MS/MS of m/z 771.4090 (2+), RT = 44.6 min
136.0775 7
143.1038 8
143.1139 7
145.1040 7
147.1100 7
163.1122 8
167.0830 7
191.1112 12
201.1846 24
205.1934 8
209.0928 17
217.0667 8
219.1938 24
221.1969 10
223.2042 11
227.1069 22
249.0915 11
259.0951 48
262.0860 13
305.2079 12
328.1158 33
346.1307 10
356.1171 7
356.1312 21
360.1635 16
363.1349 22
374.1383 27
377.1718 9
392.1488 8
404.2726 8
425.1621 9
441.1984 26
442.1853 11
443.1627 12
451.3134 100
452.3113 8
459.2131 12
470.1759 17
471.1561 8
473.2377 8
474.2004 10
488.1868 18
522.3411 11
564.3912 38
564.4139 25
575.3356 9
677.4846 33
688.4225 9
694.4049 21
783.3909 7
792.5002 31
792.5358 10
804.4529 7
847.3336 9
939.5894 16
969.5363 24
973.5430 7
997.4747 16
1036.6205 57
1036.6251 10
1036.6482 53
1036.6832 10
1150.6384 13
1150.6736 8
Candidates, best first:
1. [Acetyl]-TTM[Oxidation]NPFDLLK[iTRAQ8plex], confident
Calculated mass: 1540.8114 Da
Mass error: -5.1 ppm
Residues the ladder does not order: T1-M3
Identified fragments:
  227.1069 b(2)-H2O
  374.1383 b(3)-H2O
  392.1488 b(3)
  451.3134 y(1)
  473.2377 int. PFDL
  488.1868 b(4)-H2O
  564.3912 y(2)
  677.4846 y(3)
  792.5002 y(4)
  847.3336 b(7)-H2O
  939.5894 y(5)
  1036.6251 y(6)
  1150.6736 y(7)

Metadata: The biological material was derived from Arachis hypogaea. The sample: run type: fraction series; material: shell; extract: high-pH reversed-phase peptide fraction; itraq channels: mixed treatment conditions. Proteins were subjected to digestion with trypsin. These spectra were measured on TripleTOF 5600.